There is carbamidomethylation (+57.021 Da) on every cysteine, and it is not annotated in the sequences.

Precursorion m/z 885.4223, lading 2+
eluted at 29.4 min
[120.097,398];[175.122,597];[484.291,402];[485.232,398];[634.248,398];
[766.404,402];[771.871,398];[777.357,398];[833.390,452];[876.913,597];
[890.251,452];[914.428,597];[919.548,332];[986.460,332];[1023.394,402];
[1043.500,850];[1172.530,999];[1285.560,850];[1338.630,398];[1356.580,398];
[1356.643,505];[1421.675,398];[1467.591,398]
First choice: NLGEAIEEFYGEDKR
Estimated probability: 99%
Also possible: none
Modifications: none | Elemental formula: C77H116N20O28 | Theoretical neutral mass: 1768.8268 Da | Intensity explained: 61% | Bond coverage: 8 of 14 | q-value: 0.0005 | Precursor neutral mass: 1768.830 Da
Identified fragments:
175.122 → y1
914.428 → y7
1043.500 → y8
1172.530 → y9
1285.560 → y10
1356.643 → y11
771.871 → y13^2
485.232 → b5
1467.591 → b13
1338.630 → y11-H2O
986.460 → b9-NH3
876.913 → precursor-NH3^2

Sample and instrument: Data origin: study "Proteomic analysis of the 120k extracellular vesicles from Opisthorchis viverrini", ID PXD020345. Organism(s): Opisthorchis viverrini. The sample: material: 120k extracellular vesicles from adult worm excretory/secretory products; medium: RPMI 1640 with 1% glucose; extract: intravesicular cargo proteins (sonication release); fraction: gel slice 3. Peptides were generated by digestion with trypsin. The measurements were made on TripleTOF 6600.